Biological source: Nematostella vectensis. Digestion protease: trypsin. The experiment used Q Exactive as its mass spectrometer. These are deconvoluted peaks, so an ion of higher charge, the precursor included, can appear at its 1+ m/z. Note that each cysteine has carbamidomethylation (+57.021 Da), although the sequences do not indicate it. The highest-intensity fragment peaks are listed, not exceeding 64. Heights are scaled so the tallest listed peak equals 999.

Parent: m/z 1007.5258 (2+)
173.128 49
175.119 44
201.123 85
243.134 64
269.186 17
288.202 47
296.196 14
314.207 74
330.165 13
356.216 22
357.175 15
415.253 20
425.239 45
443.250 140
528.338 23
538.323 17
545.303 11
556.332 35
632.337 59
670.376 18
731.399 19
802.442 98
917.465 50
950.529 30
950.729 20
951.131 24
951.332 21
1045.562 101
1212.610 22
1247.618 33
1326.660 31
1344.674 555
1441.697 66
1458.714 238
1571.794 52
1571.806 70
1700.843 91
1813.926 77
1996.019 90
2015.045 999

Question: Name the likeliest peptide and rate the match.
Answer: SLIELNPSDKDAVSQEIR
Chance of being right: 99%
Not ruled out: none

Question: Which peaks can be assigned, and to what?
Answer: 173.128: a2, 175.119: y1, 201.123: b2, 243.134: IE internal, 288.202: y2, 296.196: b3-H2O, 314.207: b3, 356.216: LIE internal, 357.175: ELN internal, 415.253: a4, 425.239: b4-H2O, 443.250: b4, 528.338: a5, 538.323: b5-H2O, 545.303: y4, 556.332: b5, 632.337: y5, 670.376: b6, 731.399: y6, 802.442: y7, 917.465: y8, 1045.562: y9, 1212.610: b11, 1247.618: y11, 1326.660: y12-H2O, 1344.674: y12, 1441.697: y13-NH3, 1458.714: y13, 1571.806: y14, 1700.843: y15, 1813.926: y16